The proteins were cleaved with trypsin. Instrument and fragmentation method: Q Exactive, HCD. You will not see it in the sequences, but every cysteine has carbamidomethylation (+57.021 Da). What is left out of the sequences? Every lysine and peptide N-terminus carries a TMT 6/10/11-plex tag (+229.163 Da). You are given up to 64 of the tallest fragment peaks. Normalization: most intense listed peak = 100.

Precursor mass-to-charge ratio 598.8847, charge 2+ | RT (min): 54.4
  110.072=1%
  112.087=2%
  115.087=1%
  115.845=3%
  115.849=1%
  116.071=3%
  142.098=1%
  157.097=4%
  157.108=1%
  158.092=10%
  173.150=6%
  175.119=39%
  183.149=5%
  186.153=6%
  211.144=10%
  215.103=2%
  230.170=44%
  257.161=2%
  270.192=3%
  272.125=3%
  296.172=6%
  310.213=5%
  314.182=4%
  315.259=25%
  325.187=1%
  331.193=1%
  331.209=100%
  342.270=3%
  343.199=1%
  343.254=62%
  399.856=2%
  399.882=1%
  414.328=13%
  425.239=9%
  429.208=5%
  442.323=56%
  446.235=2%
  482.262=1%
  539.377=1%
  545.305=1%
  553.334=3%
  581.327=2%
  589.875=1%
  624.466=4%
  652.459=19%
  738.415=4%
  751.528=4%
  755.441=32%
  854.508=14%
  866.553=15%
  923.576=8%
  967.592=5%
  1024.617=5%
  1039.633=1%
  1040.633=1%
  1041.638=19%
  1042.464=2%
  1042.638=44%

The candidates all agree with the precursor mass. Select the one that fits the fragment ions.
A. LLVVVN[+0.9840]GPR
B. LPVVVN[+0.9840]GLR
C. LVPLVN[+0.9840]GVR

Answer: C

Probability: 99%
What each peak is: y1 (175.12) | y3 (331.21) | y4 (446.24) | y5 (545.31) | y7 (755.44) | y8 (854.51) | b1 (343.25) | b2 (442.32) | b3 (539.38) | b4 (652.46) | b5 (751.53) | b6 (866.55) | b7 (923.58) | y1-H2O (157.11) | y1-NH3 (158.09) | y2-NH3 (257.16) | y3-NH3 (314.18) | y4-NH3 (429.21) | y7-NH3 (738.42) | a1 (315.26) | a2 (414.33) | a4 (624.47) | p-H2O++ (589.88) | internal GV (157.10) | internal PL-CO (183.15) | internal PL (211.14) | internal VN[+0.9840] (215.10) | internal VN[+0.9840]G (272.13) | internal VPL (310.21) | internal PLVN[+0.9840] (425.24) | internal PLVN[+0.9840]G (482.26) | internal PLVN[+0.9840]GV (581.33) | Imm-R-NH3 (112.09) | tag ion (230.17)